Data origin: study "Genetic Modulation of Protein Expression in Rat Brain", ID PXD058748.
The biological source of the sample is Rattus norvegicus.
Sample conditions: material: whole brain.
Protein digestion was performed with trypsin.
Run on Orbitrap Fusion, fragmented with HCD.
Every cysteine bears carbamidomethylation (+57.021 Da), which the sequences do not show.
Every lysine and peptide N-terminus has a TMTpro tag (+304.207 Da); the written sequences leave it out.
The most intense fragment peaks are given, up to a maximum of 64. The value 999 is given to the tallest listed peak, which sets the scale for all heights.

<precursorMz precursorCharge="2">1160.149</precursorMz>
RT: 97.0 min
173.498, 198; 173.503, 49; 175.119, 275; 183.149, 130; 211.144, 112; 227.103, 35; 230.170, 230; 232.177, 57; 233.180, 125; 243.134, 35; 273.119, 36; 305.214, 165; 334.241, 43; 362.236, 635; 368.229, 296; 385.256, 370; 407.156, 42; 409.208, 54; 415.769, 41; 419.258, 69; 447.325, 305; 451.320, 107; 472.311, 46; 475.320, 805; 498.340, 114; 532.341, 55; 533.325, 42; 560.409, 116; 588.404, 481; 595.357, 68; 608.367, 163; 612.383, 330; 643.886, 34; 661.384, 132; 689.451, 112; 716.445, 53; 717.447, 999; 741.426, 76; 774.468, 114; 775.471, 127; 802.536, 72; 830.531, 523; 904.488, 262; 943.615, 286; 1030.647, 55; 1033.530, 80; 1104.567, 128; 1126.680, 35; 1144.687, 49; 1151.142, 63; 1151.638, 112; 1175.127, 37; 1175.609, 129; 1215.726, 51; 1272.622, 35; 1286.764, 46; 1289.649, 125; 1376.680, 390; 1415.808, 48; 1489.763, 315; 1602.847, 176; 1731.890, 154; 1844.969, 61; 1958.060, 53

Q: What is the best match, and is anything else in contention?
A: GLIEIISNAAEYENIPIR
Chance of being right: 99%
Other contenders: none found

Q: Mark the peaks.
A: [(717.447, "b4"), (475.320, "b2"), (362.236, "b1"), (830.531, "b5"), (588.404, "b3"), (1376.680, "y12"), (385.256, "y3"), (612.383, "y5"), (1489.763, "y13"), (447.325, "a2"), (368.229, "y3-NH3"), (943.615, "b6"), (175.119, "y1"), (904.488, "y7"), (1602.847, "y14"), (305.214, "intact tag"), (1731.890, "y15"), (183.149, "internal IP-CO"), (1175.609, "y10"), (1104.567, "y9"), (1289.649, "y11"), (560.409, "a3"), (498.340, "y4"), (689.451, "a4"), (211.144, "internal IP"), (1151.638, "p-NH3++"), (1033.530, "y8"), (741.426, "y6"), (802.536, "a5"), (595.357, "y5-NH3"), (1151.142, "p-H2O++"), (1844.969, "y16"), (1030.647, "b7"), (1958.060, "y17"), (1215.726, "b9"), (1144.687, "b8"), (1415.808, "b11"), (1286.764, "b10"), (334.241, "a1"), (407.156, "internal YEN"), (273.119, "internal SNA"), (243.134, "internal IE"), (1126.680, "b8-H2O"), (1272.622, "y11-NH3")]

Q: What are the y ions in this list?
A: y1, y3, y4, y5, y6, y7, y8, y9, y10, y11, y12, y13, y14, y15, y16 and y17.

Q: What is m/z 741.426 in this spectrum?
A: The peak at m/z 741.426 is assigned to y6, which represents the last 6 residues (ENIPIR), charge 1+.

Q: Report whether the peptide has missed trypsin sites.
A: No site was missed.